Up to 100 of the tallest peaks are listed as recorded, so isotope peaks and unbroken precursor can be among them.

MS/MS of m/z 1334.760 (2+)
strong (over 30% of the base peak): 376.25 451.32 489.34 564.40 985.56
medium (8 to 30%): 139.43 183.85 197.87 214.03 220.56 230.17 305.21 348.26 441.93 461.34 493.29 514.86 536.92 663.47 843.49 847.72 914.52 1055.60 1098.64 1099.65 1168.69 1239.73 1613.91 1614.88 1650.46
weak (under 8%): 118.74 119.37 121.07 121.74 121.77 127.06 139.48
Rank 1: [+304.2071]-ALPQEAAIETTAISSSMVIK[+304.2071]
Conf.: almost certain
Modifications: a TMTpro tag on the N-terminus and a TMTpro tag on K20
Chemical formula: C105[13C]14H204N24[15N]4O37S
Calculated monoisotopic mass: 2667.5014 Da
Matched intensity: 70%
Backbone bonds with an ion: 12 of 19
Source protein: Titin (Ttn, A2ASS6)
Protein positions: 18353-18372
Protein's organism: Mus musculus
Peak assignments: y1 (451.32), y2 (564.40), y3 (663.47), y7 (1055.60), y8 (1168.69), y9 (1239.73), b1 (376.25), b2 (489.34), b5 (843.49), b6 (914.52), b7 (985.56), b8 (1098.64), b13 (1613.91), a1 (348.26), a2 (461.34), whole tag (305.21)

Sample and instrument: The sample originates from Mus musculus. The sample: strain: C57BL/6J; genotype: wild type; mixed in run: ages 6, 15, 24 and 30 months. The protease here was trypsin. The peptides were measured on Orbitrap Fusion Lumos.